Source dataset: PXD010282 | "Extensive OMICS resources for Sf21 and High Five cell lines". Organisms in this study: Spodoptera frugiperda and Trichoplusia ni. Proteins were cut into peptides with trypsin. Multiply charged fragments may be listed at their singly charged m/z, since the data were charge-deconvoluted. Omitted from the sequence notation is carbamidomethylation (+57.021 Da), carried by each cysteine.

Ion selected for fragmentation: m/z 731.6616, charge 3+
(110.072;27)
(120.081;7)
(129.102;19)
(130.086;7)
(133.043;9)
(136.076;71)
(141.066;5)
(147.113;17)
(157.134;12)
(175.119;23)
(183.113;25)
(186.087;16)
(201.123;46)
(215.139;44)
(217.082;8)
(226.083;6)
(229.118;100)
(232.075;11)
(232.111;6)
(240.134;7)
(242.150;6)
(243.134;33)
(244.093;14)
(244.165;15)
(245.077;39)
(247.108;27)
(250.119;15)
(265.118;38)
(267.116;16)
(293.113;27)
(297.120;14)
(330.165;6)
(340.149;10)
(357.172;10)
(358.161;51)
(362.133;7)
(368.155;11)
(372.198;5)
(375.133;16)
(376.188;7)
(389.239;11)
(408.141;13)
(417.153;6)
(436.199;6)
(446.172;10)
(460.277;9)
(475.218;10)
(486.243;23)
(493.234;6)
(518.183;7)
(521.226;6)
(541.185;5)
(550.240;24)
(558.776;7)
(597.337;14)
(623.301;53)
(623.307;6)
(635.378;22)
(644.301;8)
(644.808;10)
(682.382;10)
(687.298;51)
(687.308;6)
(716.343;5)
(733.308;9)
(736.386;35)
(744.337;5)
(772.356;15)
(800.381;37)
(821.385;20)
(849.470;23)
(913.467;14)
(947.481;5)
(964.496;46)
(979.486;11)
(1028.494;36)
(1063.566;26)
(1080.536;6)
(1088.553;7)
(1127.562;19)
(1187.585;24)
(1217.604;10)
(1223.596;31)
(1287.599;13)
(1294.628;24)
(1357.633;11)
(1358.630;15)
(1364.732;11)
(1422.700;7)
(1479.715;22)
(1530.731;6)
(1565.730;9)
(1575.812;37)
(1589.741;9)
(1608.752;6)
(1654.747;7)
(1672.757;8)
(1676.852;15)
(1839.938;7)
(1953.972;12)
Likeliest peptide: LDEYEGGAACVDIIHNNM(ox)R
Match confidence: 0.99
Elemental formula: C90H141N27O33S2; Mass error: +0.1 ppm; Share of listed intensity explained: 56%; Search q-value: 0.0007; Neutral mass: 2191.963 Da; Residues whose order the peaks leave open: L1-D2, G6-A8, N17-M18
What each peak is:
| m/z | ion |
|---|---|
| 175.119 | y1 |
| 436.199 | y3 |
| 550.240 | y4 |
| 687.298 | y5 |
| 800.381 | y6 |
| 913.467 | y7 |
| 1028.494 | y8 |
| 1127.562 | y9 |
| 1287.599 | y10 |
| 644.301 | y10^2+ |
| 1358.630 | y11 |
| 772.356 | y14^2+ |
| 1672.757 | y15 |
| 229.118 | b2 |
| 358.161 | b3 |
| 521.226 | b4 |
| 372.198 | y3-CH4SO |
| 486.243 | y4-CH4SO |
| 623.301 | y5-CH4SO |
| 736.386 | y6-CH4SO |
| 849.470 | y7-CH4SO |
| 964.496 | y8-CH4SO |
| 1063.566 | y9-CH4SO |
| 1223.596 | y10-CH4SO |
| 1294.628 | y11-CH4SO |
| 1479.715 | y14-CH4SO |
| 1608.752 | y15-CH4SO |
| 1654.747 | y15-H2O |
| 340.149 | b3-H2O |
| 201.123 | a2 |
| 330.165 | a3 |
| 186.087 | internal GGA |
| 226.083 | internal EGG-H2O |
| 244.093 | internal EGG |
| 375.133 | internal CVD |
| 408.141 | internal DEY |
| 446.172 | internal ACVD |
| 110.072 | imm. H |
| 133.043 | imm. C(cam) |
| 136.076 | imm. Y |
| 644.808 | y10^2+ 13C |